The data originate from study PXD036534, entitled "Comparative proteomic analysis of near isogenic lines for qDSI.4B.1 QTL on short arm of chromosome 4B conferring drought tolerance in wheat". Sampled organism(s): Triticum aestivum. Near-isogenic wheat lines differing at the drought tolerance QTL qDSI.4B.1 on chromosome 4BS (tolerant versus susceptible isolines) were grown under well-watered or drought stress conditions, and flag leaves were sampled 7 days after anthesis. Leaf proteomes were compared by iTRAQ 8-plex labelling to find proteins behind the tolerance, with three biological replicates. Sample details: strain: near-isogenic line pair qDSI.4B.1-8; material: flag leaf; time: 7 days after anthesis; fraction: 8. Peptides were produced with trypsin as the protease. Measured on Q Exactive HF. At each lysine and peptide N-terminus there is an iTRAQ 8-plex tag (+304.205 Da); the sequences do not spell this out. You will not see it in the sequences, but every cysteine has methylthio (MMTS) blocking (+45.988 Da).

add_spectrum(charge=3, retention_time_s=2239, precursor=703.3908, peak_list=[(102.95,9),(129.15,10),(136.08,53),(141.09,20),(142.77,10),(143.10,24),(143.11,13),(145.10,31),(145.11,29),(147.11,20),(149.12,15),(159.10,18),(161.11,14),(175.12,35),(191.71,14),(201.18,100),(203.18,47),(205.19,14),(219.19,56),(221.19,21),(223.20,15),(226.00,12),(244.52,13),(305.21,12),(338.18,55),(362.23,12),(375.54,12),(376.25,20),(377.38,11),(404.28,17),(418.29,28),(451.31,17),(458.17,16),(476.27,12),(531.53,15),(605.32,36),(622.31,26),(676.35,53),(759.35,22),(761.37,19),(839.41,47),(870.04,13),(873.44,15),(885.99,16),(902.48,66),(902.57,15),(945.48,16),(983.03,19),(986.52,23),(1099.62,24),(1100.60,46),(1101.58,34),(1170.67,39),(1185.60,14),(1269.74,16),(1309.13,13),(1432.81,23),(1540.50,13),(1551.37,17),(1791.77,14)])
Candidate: GNEAYVASIKEYR
Est. probability: 0.99
Elemental formula: C80[13C]14H150N24[15N]2O28
Error: -0.8 ppm
Intensity explained: 29%
Bonds covered: 9 of 12
Measured neutral mass: 2107.151 Da
Fragment annotation: 136.08 imm(Y), 175.12 y1, 338.18 y2, 362.23 b1, 476.27 b2, 605.32 b3, 676.35 b4, 839.41 b5, 885.99 b11^2+, 1099.62 y6, 1170.67 y7, 1269.74 y8, 1432.81 y9